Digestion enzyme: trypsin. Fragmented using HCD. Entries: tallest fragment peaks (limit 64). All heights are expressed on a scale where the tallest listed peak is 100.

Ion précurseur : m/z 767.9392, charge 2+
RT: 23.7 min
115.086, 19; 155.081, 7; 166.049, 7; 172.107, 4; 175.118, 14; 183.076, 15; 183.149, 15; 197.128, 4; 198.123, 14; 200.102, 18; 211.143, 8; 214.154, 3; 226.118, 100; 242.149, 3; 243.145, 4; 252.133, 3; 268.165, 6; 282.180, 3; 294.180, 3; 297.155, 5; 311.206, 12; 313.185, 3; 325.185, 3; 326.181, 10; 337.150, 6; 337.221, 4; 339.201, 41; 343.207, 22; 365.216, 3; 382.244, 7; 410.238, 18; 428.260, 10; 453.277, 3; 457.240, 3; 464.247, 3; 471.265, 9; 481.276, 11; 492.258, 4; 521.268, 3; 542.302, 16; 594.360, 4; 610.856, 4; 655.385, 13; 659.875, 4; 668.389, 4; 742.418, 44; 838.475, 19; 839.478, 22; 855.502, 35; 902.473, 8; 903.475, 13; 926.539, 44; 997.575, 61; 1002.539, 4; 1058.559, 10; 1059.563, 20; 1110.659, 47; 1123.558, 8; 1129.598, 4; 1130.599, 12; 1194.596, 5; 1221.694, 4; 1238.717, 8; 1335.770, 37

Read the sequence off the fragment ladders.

In neutral form, the 2+ precursor at m/z 767.9392 has a mass of 1533.864 Da.

y ladder (C-terminus first), start = water + proton (19.018):
y1 175.118: +156.100 = R
y3 343.207: +168.089 = possibly A + P
y4 471.265: +128.058 = Q
y5 542.302: +71.037 = A
y6 655.385: +113.083 = L/I
y7 742.418: +87.033 = S
y8 855.502: +113.084 = L/I
y9 926.539: +71.037 = A
y10 997.575: +71.036 = A
y11 1110.659: +113.084 = L/I
y12 1238.717: +128.058 = Q
y13 1335.770: +97.053 = P
What remains between the final y ion and the whole peptide (MH+)? 199.10 = possibly A + Q

The b series goes from the N-terminus, and its starting value is a proton (1.007):
b2 200.102: +199.095 = possibly A + Q
b3 297.155: +97.053 = P

Sequence with mass gaps: [gap 199.095]PQLAALSLAQ[gap 168.089]R. Any L could be I.

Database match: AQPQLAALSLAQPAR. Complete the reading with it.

- AQ: calculated 199.096, observed 199.095
- PA: calculated 168.090, observed 168.089
Total: 1533.863 Da calculated, 1533.864 Da from the precursor.

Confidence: almost certain, 99%
Labelled peaks: a2 at 172.11, y1 at 175.12, b2-NH3 at 183.08, b2 at 200.10, internal-QL-CO at 214.15, internal-QL at 242.15, b3 at 297.16, internal-QLA at 313.19, y3-NH3 at 326.18, y3 at 343.21, y4 at 471.27, internal-PQLAA at 481.28, b5-NH3 at 521.27, y5 at 542.30, internal-PQLAAL at 594.36, y12-H2O^2+ at 610.86, y6 at 655.39, y13-NH3^2+ at 659.88, y13^2+ at 668.39, y7 at 742.42, y8-NH3 at 838.48, y8 at 855.50, y9 at 926.54, y10 at 997.58, y11 at 1110.66, y12-NH3 at 1221.69, y12 at 1238.72, y13 at 1335.77
Probable second peptide in the scan: AGPLAGYPVVDM[Oxidation]GIR [z=2] - b3 at 226.12, b4 at 339.20, b5 at 410.24, y4 at 492.26, y8 at 902.47